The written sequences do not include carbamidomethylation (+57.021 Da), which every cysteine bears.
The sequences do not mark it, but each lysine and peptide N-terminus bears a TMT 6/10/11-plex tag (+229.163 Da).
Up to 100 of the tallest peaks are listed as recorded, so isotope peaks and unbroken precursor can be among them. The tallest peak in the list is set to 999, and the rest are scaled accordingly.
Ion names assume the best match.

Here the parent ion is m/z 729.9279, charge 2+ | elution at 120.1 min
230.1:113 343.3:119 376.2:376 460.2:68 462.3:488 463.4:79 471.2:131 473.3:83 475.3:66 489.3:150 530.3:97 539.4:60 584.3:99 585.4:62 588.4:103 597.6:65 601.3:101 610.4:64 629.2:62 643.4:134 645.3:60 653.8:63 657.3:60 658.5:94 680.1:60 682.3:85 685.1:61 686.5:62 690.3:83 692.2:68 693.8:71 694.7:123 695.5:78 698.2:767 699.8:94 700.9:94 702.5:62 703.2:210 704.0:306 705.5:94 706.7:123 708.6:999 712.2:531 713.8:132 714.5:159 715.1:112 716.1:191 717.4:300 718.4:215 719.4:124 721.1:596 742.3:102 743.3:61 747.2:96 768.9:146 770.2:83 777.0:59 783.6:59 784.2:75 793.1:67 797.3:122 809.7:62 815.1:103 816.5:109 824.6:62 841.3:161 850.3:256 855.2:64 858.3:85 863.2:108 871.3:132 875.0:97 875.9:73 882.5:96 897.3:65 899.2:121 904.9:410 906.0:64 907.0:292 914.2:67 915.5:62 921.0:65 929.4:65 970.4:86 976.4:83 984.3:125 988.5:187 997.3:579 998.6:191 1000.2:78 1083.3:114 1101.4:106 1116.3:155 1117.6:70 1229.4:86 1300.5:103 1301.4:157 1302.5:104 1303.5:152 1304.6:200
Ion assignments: b1 at 343.3, y4 at 462.3, y4 M+1 at 463.4, b2 at 471.2, b3 at 584.3, y6 at 690.3, b4 at 712.2, precursor-H2O²⁺ at 721.1, y7 at 747.2, b6 at 882.5, y9 at 988.5, b7 at 997.3, y10 at 1116.3
Proposed peptide: LQLQGLDLSSR - near certain, 99%
Modified residues: only the fixed ones
Formula: C60[13C]4H112N17[15N]O20
Share of listed intensity explained: 22%
Bonds covered: 7 of 10
Protein's organism: Homo sapiens
Order taken from the database: L8-R11

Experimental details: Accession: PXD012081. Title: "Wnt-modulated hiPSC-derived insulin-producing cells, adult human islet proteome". Sample origin: Homo sapiens. Sample details: run type: fraction series; material: hiPSC-derived pancreatic endocrine cells and adult pancreatic islets (mixed in TMT pool); extract: basic pH reversed-phase peptide fraction. Enzymatic digestion was performed using trypsin. Note that the data were acquired on Orbitrap Fusion with CID fragmentation. The fragment scans are low resolution (about ±0.5 m/z).